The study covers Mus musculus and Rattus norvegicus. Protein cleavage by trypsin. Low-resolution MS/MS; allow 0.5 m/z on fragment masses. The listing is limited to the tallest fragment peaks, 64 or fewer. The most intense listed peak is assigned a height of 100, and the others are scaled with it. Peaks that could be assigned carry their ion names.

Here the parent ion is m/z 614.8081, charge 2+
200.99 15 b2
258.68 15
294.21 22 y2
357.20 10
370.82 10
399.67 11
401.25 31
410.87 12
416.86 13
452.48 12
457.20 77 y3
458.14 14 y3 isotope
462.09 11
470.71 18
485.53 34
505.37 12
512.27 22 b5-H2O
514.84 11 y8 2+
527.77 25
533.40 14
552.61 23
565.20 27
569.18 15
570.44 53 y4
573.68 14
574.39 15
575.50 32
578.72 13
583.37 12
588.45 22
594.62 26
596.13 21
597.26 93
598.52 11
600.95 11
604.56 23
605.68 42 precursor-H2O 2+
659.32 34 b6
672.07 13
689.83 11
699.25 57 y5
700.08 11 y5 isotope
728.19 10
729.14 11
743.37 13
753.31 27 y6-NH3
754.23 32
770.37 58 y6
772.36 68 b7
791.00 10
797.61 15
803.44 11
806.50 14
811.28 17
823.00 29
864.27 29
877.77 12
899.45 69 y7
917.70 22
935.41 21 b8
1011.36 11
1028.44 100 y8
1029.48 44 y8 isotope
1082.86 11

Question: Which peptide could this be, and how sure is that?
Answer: SLEEAEIYFK - 99%